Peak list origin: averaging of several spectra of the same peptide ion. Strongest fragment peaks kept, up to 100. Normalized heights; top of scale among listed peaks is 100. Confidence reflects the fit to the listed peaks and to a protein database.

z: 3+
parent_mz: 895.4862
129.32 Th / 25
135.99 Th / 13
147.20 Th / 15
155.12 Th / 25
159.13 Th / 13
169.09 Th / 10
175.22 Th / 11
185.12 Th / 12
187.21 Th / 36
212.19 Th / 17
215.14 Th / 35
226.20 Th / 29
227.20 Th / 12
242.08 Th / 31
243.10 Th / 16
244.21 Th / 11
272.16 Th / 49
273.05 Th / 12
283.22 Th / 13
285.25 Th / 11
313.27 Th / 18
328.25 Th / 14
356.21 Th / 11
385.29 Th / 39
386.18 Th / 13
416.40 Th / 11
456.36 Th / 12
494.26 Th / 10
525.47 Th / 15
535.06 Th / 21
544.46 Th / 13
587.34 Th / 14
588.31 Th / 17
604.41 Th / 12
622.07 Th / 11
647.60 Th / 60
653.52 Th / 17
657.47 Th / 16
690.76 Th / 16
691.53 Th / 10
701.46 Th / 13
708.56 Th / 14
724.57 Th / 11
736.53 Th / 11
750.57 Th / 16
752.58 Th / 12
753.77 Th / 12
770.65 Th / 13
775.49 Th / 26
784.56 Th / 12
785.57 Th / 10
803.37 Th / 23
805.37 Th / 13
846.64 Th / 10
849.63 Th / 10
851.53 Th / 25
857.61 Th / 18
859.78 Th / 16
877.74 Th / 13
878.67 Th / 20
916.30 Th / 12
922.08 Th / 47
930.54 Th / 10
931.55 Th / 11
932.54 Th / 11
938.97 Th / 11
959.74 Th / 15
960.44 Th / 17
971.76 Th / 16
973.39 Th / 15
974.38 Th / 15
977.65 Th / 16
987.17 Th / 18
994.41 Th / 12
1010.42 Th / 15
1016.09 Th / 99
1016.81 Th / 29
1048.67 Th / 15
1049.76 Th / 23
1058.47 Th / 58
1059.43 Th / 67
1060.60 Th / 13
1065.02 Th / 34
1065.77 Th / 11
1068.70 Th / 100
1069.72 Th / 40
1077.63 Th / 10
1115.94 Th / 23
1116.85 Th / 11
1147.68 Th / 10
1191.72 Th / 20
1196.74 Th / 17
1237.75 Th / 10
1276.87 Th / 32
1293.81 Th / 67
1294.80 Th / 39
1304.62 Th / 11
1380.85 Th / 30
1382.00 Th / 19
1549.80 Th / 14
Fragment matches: y1+ 147.20, a2+ 187.21, b2+ 215.14, b3+ 328.25, y4+ 416.40, b4+ 456.36, y10++ 535.06, y5+ 544.46, b5+ 587.34, y13++ 647.60, y6+ 657.47, b6+ 701.46, y7-H2O+ 752.58, y7+ 770.65, y8+ 857.61, b8-H2O+ 931.55, y9+ 971.76, y20++ 1049.76, y10+ 1068.70, y10+ isotope 1069.72, b9+ 1077.63, b10+ 1191.72, y12+ 1196.74, y13+ 1293.81, y13+ isotope 1294.80, b11+ 1304.62, y14+ 1380.85, y14+ isotope 1382.00
Proposed peptides:
1. TLLQMNTFQNISPGAPNSLLQVAVK (0.99)
Modifications: none
Bond coverage: 18 of 24

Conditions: Sample source (organism): Zea mays. Fragmentation method: HCD. MS2 resolution: low (0.5 m/z tolerance).